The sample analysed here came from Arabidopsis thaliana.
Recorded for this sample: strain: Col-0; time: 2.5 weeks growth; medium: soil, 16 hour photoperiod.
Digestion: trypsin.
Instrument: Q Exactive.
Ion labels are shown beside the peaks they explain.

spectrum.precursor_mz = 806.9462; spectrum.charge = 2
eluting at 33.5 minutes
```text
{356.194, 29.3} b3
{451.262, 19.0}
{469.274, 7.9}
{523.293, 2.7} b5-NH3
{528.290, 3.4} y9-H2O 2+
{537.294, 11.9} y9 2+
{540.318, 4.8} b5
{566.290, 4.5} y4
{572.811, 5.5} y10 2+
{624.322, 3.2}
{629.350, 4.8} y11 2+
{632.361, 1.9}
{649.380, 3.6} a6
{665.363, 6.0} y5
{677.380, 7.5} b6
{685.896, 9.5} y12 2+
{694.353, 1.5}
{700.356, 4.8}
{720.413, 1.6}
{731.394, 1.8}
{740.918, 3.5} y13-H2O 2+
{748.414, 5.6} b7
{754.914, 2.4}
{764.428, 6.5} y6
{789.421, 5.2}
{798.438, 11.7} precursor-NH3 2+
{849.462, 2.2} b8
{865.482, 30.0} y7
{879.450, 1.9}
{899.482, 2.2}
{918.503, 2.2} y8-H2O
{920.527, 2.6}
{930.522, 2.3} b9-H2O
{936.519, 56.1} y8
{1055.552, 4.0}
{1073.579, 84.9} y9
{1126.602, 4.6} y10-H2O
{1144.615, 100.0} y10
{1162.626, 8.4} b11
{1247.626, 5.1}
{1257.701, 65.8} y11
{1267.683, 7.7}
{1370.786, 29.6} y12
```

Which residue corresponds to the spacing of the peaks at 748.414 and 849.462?
A residue mass of 101.048, that of threonine (T), matches the observed gap of 101.048.

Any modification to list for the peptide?
No modifications to list.

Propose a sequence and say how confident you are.
  NQLLAHATVVDLYR	almost certain, 99%

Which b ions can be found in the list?
b3, b5, b6, b7, b8 and b11.

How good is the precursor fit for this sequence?
The calculated value is m/z 806.9439, and the resulting error is +2.8 ppm.

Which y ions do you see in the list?
y4, y5, y6, y7, y8, y9, y10, y11 and y12.

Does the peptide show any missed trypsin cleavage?
No site was missed.